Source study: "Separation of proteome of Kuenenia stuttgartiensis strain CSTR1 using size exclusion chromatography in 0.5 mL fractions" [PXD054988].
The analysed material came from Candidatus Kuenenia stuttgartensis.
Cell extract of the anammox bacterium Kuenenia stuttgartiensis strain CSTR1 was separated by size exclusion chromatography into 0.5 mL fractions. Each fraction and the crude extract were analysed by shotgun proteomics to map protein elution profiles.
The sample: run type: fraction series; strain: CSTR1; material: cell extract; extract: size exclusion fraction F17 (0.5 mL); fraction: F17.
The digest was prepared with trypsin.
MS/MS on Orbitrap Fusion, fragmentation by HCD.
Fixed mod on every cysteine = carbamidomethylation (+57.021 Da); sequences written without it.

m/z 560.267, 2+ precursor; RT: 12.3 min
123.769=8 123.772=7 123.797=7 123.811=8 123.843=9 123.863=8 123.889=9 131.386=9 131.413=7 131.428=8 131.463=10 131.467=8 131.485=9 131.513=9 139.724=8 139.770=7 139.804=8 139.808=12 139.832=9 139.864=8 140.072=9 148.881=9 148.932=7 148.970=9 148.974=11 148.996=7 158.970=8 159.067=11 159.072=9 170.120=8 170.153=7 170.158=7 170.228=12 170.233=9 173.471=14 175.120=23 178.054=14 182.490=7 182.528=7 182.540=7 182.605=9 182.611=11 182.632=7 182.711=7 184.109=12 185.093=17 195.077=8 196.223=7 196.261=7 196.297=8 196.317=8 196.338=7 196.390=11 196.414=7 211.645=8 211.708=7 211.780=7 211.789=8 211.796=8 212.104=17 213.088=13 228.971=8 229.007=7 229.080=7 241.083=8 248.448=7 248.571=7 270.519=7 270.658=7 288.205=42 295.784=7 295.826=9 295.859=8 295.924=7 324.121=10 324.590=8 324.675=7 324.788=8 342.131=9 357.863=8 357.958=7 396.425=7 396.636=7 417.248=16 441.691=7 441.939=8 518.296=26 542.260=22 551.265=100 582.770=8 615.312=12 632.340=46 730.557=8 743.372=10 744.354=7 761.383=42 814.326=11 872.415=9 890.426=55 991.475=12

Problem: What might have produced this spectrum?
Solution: QTEENTEIR (prob. 0.99)

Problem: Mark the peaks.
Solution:
175.12: y1
212.10: b2-18
213.09: b2-17
288.21: y2
342.13: b3-17
417.25: y3
518.30: y4
551.27: parent-18(2+)
615.31: y5-17
632.34: y5
743.37: y6-18
744.35: y6-17
761.38: y6
814.33: b7-18
872.42: y7-18
890.43: y7
991.48: y8

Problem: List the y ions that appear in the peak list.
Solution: y1, y2, y3, y4, y5, y6, y7 and y8.

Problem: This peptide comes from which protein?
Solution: Iron-sulfur cluster carrier protein (parA_4, A0A2C9CGY8, Kuenenia stuttgartiensis), residues 290 to 298 (not unique: other genes encoding it, 2).